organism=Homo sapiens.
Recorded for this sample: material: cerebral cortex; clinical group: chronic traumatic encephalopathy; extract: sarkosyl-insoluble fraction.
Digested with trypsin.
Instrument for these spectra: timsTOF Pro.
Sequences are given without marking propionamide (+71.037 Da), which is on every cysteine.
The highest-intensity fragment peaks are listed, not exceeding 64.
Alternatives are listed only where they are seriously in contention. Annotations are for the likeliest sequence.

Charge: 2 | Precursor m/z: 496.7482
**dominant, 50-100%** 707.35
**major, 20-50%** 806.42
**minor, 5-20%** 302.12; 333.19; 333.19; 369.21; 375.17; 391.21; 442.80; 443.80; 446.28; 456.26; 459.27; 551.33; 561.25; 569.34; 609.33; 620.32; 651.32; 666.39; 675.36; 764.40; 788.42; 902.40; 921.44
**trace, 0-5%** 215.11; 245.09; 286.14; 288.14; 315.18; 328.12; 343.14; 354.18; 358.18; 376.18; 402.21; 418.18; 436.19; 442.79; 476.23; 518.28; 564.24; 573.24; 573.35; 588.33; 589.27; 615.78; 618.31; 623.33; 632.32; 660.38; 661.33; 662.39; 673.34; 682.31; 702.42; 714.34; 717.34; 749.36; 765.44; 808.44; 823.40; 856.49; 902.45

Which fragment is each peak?
| m/z | ion |
|---|---|
| 333.19 | y2 |
| 446.28 | y3 |
| 620.32 | y4 |
| 707.35 | y5 |
| 354.18 | y5²⁺ |
| 806.42 | y6 |
| 921.44 | y7 |
| 286.14 | b3 |
| 788.42 | y6-H2O |
| 375.17 | int. SCL |
| 561.25 | int. SCLW |

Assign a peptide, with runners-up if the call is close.
ADVSCLWK
Assignment confidence: very high, 99%

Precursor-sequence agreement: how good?
theoretical_mz=496.7471; error=+2.2 ppm.

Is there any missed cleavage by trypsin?
No.